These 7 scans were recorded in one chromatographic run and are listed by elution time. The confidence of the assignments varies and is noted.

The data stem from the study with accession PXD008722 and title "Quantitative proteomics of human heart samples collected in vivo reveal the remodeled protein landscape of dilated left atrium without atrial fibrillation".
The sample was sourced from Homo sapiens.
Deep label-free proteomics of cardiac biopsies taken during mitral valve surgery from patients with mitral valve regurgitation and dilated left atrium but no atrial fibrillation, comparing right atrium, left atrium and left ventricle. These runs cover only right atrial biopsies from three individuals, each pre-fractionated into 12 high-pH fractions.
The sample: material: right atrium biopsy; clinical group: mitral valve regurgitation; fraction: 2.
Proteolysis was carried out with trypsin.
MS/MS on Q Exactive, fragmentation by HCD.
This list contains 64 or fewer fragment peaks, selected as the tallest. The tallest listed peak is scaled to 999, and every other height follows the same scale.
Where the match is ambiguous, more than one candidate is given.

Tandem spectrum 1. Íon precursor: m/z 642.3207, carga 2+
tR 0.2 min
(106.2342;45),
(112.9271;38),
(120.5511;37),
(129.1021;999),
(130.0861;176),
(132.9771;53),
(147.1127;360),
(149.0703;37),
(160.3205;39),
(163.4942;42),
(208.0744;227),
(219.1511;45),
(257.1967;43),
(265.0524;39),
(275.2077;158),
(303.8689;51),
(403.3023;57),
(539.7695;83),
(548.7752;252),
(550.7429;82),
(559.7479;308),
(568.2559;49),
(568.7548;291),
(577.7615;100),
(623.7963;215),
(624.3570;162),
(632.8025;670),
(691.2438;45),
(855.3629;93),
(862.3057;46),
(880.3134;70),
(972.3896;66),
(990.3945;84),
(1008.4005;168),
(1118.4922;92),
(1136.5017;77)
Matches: no peptide assigned

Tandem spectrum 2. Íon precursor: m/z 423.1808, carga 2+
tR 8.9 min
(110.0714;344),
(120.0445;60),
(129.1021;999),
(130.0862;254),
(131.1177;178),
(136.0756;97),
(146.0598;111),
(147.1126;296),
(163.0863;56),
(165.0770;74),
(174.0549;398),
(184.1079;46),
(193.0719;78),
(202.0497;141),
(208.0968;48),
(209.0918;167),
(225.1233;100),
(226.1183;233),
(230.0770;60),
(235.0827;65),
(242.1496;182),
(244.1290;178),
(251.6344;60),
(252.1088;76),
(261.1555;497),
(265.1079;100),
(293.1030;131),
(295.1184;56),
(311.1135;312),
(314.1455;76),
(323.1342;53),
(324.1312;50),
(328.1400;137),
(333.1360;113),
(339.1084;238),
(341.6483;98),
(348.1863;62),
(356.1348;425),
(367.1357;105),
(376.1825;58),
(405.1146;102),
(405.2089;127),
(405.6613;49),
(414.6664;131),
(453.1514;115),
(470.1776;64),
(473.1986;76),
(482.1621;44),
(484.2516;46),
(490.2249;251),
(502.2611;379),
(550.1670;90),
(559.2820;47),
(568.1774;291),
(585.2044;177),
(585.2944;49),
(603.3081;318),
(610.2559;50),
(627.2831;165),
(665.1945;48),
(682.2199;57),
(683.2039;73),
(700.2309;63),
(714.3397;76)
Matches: unidentified

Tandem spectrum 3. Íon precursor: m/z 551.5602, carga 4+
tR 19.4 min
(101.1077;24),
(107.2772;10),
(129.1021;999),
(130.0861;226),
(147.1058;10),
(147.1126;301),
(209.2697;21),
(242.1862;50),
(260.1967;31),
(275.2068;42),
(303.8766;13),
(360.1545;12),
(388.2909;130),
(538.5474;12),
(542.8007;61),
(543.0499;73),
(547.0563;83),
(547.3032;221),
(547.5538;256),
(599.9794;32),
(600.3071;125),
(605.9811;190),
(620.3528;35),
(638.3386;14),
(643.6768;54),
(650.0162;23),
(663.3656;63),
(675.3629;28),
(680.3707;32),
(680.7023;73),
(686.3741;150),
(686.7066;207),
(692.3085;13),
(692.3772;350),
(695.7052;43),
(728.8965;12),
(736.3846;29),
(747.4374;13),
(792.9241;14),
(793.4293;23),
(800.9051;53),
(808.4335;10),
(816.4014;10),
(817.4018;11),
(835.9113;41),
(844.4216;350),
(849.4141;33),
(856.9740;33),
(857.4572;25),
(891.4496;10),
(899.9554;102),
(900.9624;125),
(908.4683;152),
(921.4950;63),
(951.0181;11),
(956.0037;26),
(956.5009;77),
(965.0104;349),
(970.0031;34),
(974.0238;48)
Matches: unknown

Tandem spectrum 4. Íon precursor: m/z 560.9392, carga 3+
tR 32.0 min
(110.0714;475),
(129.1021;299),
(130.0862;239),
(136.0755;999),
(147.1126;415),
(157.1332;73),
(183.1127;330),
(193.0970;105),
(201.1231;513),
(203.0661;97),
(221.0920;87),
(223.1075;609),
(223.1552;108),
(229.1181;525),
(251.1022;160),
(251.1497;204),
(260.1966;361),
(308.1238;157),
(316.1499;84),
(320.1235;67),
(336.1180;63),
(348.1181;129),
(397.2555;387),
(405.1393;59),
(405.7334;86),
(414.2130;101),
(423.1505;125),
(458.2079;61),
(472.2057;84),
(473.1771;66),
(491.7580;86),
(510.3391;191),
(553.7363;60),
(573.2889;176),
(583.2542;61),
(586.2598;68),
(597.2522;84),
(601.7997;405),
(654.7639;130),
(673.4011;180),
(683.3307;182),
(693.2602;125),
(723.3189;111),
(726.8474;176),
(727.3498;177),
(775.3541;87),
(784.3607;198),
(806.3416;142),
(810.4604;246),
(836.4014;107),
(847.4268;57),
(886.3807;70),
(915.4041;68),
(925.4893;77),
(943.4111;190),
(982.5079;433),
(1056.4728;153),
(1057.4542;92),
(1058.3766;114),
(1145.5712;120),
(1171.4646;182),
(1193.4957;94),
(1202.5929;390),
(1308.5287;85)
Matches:
- DLSMFSQNM(+15.99)THIIK, very weak, 30%
- DLSM(+15.99)FSQNMTHIIK, very weak, 10%
Interpreted peaks, taking the likeliest candidate:
* 147.1126 = y(1)
* 260.1966 = y(2)
* 510.3391 = y(4)
* 683.3307 = y(11)++
* 726.8474 = y(12)++
* 229.1181 = b(2)
* 316.1499 = b(3)
* 1171.4646 = b(10)
* 1308.5287 = b(11)
* 654.7639 = b(11)++
* 129.1021 = y(1)-H2O
* 130.0862 = y(1)-NH3
* 982.5079 = y(8)-H2O
* 491.7580 = y(8)-H2O++
* 201.1231 = a(2)
* 110.0714 = Imm-H
* 727.3498 = y(12)++ isotope

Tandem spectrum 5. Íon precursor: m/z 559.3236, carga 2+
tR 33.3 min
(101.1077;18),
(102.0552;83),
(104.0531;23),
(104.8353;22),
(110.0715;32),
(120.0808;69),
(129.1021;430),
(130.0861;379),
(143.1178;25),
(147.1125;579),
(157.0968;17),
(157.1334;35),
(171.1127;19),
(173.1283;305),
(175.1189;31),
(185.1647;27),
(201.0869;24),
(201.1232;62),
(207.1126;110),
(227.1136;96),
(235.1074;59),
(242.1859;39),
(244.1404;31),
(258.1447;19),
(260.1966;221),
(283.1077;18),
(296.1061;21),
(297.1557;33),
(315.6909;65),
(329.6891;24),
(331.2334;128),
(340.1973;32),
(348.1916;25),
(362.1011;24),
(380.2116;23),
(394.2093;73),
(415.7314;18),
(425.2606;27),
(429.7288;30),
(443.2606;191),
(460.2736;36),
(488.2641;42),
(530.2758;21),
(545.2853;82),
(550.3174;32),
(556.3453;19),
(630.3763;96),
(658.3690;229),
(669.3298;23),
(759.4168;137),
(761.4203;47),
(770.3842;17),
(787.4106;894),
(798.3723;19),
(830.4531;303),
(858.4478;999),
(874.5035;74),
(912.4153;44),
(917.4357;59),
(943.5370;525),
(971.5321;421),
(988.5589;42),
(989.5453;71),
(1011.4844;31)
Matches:
- SRLMGLEALK, very strong, 99%
Monoisotopic mass: 1116.6325 Da
Precursor mass error: +0.1 ppm
Share of listed intensity explained: 81%
Stretches of unproven order: S1-R2
Interpreted peaks:
* 147.1125 = y(1)
* 260.1966 = y(2)
* 331.2334 = y(3)
* 460.2736 = y(4)
* 630.3763 = y(6)
* 315.6909 = y(6)++
* 761.4203 = y(7)
* 874.5035 = y(8)
* 244.1404 = b(2)
* 488.2641 = b(4)
* 545.2853 = b(5)
* 658.3690 = b(6)
* 329.6891 = b(6)++
* 787.4106 = b(7)
* 394.2093 = b(7)++
* 858.4478 = b(8)
* 429.7288 = b(8)++
* 971.5321 = b(9)
* 129.1021 = y(1)-H2O
* 130.0861 = y(1)-NH3
* 242.1859 = y(2)-H2O
* 227.1136 = b(2)-NH3
* 340.1973 = b(3)-NH3
* 770.3842 = b(7)-NH3
* 759.4168 = a(7)
* 830.4531 = a(8)
* 943.5370 = a(9)
* 550.3174 = p-H2O++
* 143.1178 = GL-CO internal
* 171.1127 = GL internal
* 201.0869 = EA internal
* 101.1077 = Imm-K
* 102.0552 = Imm-E
* 104.0531 = Imm-M

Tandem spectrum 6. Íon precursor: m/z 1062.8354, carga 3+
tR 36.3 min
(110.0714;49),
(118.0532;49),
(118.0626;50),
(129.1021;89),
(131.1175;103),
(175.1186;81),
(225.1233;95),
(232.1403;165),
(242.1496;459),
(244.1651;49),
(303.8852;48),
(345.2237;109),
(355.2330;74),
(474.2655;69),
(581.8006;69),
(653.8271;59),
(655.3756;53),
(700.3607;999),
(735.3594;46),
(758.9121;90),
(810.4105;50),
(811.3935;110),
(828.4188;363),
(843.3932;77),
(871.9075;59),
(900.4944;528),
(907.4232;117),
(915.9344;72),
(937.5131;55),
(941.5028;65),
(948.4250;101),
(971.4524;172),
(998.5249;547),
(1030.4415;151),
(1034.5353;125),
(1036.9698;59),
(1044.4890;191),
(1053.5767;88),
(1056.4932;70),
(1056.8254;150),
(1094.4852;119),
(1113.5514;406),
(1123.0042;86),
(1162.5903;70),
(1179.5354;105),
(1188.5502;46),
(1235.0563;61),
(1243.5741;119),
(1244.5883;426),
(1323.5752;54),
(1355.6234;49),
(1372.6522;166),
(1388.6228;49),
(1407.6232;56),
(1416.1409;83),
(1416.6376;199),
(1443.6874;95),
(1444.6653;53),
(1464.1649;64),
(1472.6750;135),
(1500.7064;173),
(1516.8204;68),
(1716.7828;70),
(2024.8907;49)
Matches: no confident match

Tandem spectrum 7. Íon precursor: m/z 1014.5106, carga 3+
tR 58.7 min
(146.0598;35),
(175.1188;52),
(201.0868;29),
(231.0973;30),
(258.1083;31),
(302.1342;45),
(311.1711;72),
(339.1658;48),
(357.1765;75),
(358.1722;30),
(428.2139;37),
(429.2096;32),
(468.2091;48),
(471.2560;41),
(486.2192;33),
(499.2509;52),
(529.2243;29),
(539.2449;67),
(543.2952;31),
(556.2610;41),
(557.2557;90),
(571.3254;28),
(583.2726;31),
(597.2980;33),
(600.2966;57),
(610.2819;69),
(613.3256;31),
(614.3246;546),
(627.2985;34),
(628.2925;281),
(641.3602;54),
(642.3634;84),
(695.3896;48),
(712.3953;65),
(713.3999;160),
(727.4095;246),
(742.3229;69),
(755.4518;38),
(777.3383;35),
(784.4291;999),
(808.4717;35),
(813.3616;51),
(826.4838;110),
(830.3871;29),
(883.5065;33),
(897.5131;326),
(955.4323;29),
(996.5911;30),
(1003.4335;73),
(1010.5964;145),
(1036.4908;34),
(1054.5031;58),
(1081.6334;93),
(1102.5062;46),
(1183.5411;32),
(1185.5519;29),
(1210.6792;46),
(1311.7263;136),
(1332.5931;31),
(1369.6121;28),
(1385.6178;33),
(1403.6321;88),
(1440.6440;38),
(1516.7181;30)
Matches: no confident match